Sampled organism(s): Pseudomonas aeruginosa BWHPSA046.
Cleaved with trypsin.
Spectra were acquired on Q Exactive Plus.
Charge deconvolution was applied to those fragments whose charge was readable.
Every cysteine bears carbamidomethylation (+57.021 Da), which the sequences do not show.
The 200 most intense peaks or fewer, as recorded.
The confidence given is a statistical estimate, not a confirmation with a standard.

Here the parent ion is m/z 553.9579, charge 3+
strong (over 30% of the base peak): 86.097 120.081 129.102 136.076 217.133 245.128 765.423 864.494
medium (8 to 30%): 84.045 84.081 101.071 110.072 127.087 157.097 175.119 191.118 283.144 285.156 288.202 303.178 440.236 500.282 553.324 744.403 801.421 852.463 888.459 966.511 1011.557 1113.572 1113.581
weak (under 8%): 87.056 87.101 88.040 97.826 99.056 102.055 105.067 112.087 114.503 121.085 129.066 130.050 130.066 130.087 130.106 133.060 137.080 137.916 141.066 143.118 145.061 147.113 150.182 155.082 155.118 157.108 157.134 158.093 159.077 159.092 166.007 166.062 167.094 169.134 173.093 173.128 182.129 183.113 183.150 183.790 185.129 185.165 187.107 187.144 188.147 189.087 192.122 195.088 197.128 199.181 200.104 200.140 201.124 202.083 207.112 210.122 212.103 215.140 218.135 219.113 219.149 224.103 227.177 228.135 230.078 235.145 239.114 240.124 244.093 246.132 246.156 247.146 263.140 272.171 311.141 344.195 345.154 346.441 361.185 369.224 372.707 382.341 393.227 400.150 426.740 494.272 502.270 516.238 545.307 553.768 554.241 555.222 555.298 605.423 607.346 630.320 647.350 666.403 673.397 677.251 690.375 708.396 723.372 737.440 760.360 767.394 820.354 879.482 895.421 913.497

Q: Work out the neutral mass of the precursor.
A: 1658.852 Da, obtained as 3 × (m/z − 1.00728).

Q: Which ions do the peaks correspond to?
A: 175.12 = y1 +R, 246.16 = y2 +A, 303.18 = y3 +G, 440.24 = y4 +H, 666.40 = y6 +LL, 737.44 = y7 +A, 369.22 = y7^2, 852.46 = y8 +D, 426.74 = y8^2, 966.51 = y9 +N, 1113.58 = y10 +F, 157.10 = b2 +GV, 285.16 = b3 +Q, 157.11 = y1-H2O, 158.09 = y1-NH3, 129.10 = a2, 84.05 = immonium Q-NH3, 86.10 = immonium L/I, 87.06 = immonium N, 88.04 = immonium D, 101.07 = immonium Q, 110.07 = immonium H, 112.09 = immonium R-NH3, 120.08 = immonium F, 136.08 = immonium Y, 87.10 = immonium L/I iso1, 121.09 = immonium F iso1, 137.08 = immonium Y iso1

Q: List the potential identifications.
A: GVQVYFNDALLHGAR [very strong, 99%]

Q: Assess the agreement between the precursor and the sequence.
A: Theoretical m/z = 553.9582, thus error = -0.6 ppm.

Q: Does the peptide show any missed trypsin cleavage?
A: None present.

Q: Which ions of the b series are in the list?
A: b2 and b3.

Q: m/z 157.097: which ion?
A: The ion at m/z 157.097 is b2, corresponding to the first 2 residues (GV), charge 1+.